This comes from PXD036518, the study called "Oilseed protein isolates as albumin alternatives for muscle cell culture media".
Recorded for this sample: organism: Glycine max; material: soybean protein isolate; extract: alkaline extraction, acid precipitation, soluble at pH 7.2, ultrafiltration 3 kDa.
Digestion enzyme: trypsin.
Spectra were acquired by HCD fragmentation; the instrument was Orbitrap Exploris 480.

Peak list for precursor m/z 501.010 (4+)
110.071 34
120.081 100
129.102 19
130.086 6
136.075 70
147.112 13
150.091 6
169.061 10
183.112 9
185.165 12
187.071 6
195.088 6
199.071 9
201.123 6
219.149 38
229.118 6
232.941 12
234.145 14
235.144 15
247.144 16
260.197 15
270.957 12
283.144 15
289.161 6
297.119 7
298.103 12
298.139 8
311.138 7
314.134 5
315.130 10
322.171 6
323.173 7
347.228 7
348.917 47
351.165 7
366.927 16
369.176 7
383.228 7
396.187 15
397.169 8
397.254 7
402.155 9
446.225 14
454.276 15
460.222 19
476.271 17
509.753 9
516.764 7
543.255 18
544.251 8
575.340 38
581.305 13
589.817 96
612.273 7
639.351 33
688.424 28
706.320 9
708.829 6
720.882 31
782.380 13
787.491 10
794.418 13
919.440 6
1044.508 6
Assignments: 110.071 -> immonium H, 120.081 -> immonium F, 129.102 -> y1-H2O, 130.086 -> y1-NH3, 136.075 -> immonium Y, 147.112 -> y1, 169.061 -> b2-NH3, 187.071 -> internal GE, 195.088 -> internal GH, 201.123 -> internal EV-CO, 219.149 -> internal VF-CO, 229.118 -> internal EV, 247.144 -> internal VF, 260.197 -> y2, 283.144 -> internal FY-CO, 297.119 -> b3-H2O, 298.103 -> b3-NH3, 311.138 -> internal FY, 315.130 -> b3, 396.187 -> b4-H2O, 397.169 -> b4-NH3, 397.254 -> y3, 454.276 -> y4, 543.255 -> b5-H2O, 581.305 -> y10-NH3++, 589.817 -> y10++, 612.273 -> internal PRDEN, 639.351 -> y11++, 706.320 -> b6-H2O, 708.829 -> b12-H2O++, 720.882 -> y12++, 794.418 -> y13++, 919.440 -> b16-NH3++
Best match: QGEVFYVPRDENLGHLK
Certainty: 0.99
Modified residues: none
Calculated mass: 2000.0116 Da
Matched intensity: 63%
Cleavages seen: 9 of 16
Observed mass: 2000.011 Da
Order taken from the database: Q1-E3, P8-L13